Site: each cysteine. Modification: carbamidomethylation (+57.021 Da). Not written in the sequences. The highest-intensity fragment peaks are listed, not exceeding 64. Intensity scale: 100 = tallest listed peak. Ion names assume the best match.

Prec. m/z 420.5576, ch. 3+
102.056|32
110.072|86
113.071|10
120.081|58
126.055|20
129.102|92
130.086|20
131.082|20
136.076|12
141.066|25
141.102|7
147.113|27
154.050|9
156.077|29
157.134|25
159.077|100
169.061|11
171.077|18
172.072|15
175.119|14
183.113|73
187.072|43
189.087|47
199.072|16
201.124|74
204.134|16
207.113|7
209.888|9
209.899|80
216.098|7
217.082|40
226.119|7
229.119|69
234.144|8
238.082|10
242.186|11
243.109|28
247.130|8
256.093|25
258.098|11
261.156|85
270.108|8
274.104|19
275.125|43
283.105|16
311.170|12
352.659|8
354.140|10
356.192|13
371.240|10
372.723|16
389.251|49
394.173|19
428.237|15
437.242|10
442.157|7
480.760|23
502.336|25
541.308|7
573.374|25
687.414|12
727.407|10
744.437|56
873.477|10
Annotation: immonium E at 102.056, y1-H2O at 129.102, y1-NH3 at 130.086, y3++ at 131.082, y1 at 147.113, a2 at 201.124, y2 at 204.134, b2 at 229.119, int GNA at 243.109, int DAS-H2O at 256.093, y3 at 261.156, int DAS at 274.104, int GNAL at 356.192, y4-H2O at 371.240, y8++ at 372.723, y4 at 389.251, y9-H2O++ at 428.237, y9++ at 437.242, y10++ at 480.760, y5 at 502.336, y6 at 573.374, y7 at 687.414, y8-NH3 at 727.407, y8 at 744.437, y9 at 873.477
Peptide: LDASEGNALKGGK
Chance of being right: 99%
PTMs: none | Theoretical neutral mass: 1258.6517 Da | Mass error: -0.6 ppm | Explained intensity: 45% | Backbone bonds with an ion: 11 of 12 | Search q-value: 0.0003 | Residues whose order the peaks leave open: L1-D2

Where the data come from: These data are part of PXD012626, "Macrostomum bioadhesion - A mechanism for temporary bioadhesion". The sample is from Macrostomum lignano. Protease: trypsin. MS instrument: Q Exactive | fragmentation: HCD.